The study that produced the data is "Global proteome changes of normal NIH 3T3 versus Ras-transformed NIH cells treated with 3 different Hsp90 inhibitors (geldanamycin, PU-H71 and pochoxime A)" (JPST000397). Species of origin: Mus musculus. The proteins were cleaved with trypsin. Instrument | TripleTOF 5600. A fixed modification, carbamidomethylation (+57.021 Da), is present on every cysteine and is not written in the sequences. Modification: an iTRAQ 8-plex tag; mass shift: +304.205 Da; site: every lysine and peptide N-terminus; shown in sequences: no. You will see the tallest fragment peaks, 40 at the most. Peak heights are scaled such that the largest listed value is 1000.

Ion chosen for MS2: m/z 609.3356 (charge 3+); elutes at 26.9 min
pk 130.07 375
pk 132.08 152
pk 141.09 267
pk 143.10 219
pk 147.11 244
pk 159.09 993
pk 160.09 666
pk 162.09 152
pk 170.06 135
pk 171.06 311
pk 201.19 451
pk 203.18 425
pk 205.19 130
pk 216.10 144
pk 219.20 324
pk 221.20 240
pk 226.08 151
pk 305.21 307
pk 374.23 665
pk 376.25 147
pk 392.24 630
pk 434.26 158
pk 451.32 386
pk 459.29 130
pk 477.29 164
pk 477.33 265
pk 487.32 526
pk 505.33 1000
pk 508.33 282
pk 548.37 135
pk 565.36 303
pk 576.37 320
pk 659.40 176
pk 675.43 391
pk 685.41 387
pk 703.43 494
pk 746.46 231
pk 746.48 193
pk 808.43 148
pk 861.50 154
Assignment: SLPTWENENK - 99%
Modifications: only the fixed ones
Theoretical neutral mass: 1824.9831 Da
Precursor mass error: +1.0 ppm
Bond coverage: 6 of 9
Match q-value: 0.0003
Protein: Cellular retinoic acid-binding protein 1 (Crabp1, P62965)
Residues: 84-93
Protein's organism: Mus musculus
Neutral mass: 1824.985 Da
Order not shown by the fragments: P3-T4, W5-E6, N7-E8
Annotation: 505.33 -> b2 | 159.09 -> imm W | 392.24 -> b1 | 487.32 -> b2-18 | 703.43 -> b4 | 675.43 -> a4 | 685.41 -> b4-18 | 451.32 -> y1 | 305.21 -> intact tag | 565.36 -> y2 | 477.33 -> a2 | 808.43 -> y4